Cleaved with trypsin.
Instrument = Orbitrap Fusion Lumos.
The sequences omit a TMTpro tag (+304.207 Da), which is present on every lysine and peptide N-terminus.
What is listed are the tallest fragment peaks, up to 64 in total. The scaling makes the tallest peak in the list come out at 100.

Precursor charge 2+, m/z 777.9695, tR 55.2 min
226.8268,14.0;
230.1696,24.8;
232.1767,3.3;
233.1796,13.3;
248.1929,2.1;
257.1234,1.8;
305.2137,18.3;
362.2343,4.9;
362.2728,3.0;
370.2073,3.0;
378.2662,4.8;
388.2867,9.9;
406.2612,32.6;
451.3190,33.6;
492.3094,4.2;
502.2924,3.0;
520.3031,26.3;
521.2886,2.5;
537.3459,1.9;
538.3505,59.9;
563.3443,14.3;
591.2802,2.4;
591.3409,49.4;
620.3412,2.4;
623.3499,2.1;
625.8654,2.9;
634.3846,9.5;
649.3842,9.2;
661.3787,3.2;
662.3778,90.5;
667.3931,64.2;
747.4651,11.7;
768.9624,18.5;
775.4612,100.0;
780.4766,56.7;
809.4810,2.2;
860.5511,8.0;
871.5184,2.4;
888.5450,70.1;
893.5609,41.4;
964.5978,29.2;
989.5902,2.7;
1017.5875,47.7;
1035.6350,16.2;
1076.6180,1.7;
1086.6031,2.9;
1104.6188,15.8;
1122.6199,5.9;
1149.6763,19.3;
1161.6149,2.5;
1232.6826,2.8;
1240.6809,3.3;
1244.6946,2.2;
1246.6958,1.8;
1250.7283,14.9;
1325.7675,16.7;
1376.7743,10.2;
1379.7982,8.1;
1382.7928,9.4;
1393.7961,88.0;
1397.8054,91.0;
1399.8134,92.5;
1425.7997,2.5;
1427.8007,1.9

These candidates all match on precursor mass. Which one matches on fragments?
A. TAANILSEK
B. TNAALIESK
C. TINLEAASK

The peptide is TNAALIESK (B). Count the b and y ions that match: 10 for A, 16 for B and 7 for C.

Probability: 99%
Peak annotations:
257.1234,internal NAA
305.2137,intact tag
370.2073,internal NAAL
378.2662,a1
406.2612,b1
451.3190,y1
492.3094,a2
502.2924,b2-18
520.3031,b2
538.3505,y2
563.3443,a3
591.3409,b3
634.3846,a4
649.3842,y3-18
662.3778,b4
667.3931,y3
747.4651,a5
768.9624,prec-18(2+)
775.4612,b5
780.4766,y4
860.5511,a6
871.5184,b6-17
888.5450,b6
893.5609,y5
964.5978,y6
989.5902,a7
1017.5875,b7
1035.6350,y7
1076.6180,a8
1086.6031,b8-18
1104.6188,b8
1149.6763,y8